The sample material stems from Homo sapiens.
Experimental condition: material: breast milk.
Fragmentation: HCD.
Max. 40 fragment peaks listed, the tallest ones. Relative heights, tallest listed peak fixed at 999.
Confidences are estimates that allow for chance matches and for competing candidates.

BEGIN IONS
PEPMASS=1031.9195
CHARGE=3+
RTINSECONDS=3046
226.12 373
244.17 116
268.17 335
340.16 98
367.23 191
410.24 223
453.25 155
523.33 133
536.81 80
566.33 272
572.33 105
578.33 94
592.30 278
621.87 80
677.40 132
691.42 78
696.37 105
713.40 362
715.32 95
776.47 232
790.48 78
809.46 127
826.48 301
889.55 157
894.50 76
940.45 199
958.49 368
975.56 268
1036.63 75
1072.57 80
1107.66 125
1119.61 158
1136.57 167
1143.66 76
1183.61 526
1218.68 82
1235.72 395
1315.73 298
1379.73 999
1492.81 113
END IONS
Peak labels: 244.17 (y2 +PK); 958.49 (y8); 1183.61 (y10 +PQ); 592.30 (y10++); 1379.73 (y12 +PV); 1492.81 (y13 +L); 713.40 (b6); 826.48 (b7 +L); 1036.63 (b9 +PL); 1107.66 (b10 +A); 1235.72 (b11 +Q); 894.50 (y8-CH4SO); 1119.61 (y10-CH4SO); 1315.73 (y12-CH4SO); 696.37 (b6-NH3); 809.46 (b7-NH3); 1218.68 (b11-NH3); 226.12 (internal PQ); 268.17 (internal PAV); 340.16 (internal PQN); 367.23 (internal PAVV); 410.24 (internal PLAQ); 453.25 (internal LPQN); 566.33 (internal PQNIL); 578.33 (internal PLAQPA)
Proposed sequence: FLPQNILPLAQPAVVLPVPQPEIM(ox)EVPK, very likely
Modified residues: oxidation on M24 | Elemental formula: C146H237N33O38S | Monoisotopic mass: 3092.7348 Da | Protein: Beta-casein (CSN2, P05814) | Precursor neutral mass: 3092.737 Da | Order not shown by the fragments: F1-I6, P8-L9, P12-V15, P17-V18, P19-Q20, P21-V26, P27-K28